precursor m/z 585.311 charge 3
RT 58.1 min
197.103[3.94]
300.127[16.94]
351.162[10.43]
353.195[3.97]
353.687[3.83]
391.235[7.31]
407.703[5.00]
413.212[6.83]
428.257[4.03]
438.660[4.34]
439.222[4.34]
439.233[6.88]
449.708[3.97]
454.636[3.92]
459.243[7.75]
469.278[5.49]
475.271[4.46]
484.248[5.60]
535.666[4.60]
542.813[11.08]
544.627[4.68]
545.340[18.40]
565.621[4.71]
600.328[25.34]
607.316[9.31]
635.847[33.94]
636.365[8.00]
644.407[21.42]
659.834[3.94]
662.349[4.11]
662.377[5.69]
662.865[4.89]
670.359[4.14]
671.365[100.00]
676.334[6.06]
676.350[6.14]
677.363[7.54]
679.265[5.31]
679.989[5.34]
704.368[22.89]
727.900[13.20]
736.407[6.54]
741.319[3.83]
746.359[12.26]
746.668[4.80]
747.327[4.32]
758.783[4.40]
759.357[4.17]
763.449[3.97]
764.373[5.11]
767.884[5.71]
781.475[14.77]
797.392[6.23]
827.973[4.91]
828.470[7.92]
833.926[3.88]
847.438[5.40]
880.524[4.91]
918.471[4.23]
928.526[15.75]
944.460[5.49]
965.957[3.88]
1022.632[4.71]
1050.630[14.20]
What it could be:
#1 ANNIAAN[Deamidated]GVFHVVTGLR: secure, 99%
Modifications: deamidation on N7
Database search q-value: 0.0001
Source protein: Stabilin-1 (STAB1, Q9NY15)
Residues: 478-494
Protein's organism: Homo sapiens
Residues whose order the peaks leave open: A1-N3, G8-V9, V13-R17
Marked peaks: 671.365 (y13++); 635.847 (y12++); 600.328 (y11++); 644.407 (y6); 545.340 (y5); 300.127 (b3); 928.526 (y8); 781.475 (y7); 727.900 (y14++); 542.813 (y10++); 391.235 (y7++); 413.212 (b4); 484.248 (b5); 662.349 (y13-H2O++); 428.257 (y4-H2O); 763.449 (y7-H2O)

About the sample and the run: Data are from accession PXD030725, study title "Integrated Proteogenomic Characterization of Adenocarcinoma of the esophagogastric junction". Sample: Homo sapiens. Conditions of this sample: material: esophagogastric junction tissue. Enzymatic digestion was performed using trypsin. Acquired on autoflex.